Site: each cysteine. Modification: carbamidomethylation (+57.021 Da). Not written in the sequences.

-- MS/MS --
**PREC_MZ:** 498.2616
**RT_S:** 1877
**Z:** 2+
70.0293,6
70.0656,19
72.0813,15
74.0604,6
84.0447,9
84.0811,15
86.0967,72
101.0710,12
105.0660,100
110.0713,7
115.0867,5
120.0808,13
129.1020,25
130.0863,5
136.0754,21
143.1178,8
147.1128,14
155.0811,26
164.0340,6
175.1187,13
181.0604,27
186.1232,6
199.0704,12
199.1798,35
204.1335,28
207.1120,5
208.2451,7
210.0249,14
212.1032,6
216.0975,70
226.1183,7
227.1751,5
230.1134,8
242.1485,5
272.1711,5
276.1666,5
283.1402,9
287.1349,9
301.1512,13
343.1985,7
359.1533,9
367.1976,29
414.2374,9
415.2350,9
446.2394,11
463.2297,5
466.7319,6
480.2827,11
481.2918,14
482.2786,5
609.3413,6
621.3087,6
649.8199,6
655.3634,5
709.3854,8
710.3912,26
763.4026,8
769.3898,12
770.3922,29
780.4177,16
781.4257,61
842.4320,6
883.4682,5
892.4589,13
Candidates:
#1 SQATQLYGK	almost certain
Modifications: none
Formula: C43H70N12O15
Theoretical neutral mass: 994.5084 Da
Mass error: +0.3 ppm
Share of listed intensity explained: 41%
Bonds covered: 6 of 8
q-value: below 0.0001
Protein match: DNA topoisomerase 1 (topA, A0A9R0P769)
Organism: Amycolatopsis mediterranei
Stretches of unproven order: S1-Q2, T4-Q5
Peak labels: imm(T) (74.0604), imm(Q-NH3) (84.0447), imm(K-NH3) (84.0811), imm(L/I) (86.0967), imm(Q) (101.0710), y1-H2O (129.1020), y1-NH3 (130.0863), imm(Y) (136.0754), y1 (147.1128), y2-H2O (186.1232), b2-NH3 (199.0704), y2 (204.1335), b2 (216.0975), internal QAT-H2O (283.1402), b3 (287.1349), internal QAT (301.1512), internal TQL (343.1985), y3 (367.1976), internal ATQL (414.2374), y4 (480.2827), y6 (709.3854), y7-NH3 (763.4026), y7 (780.4177)

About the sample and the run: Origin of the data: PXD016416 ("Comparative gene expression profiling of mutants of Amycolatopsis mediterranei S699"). Material from Amycolatopsis mediterranei S699 was analysed. Conditions of this sample: material: cells. The protease used was trypsin. Measured on Q Exactive.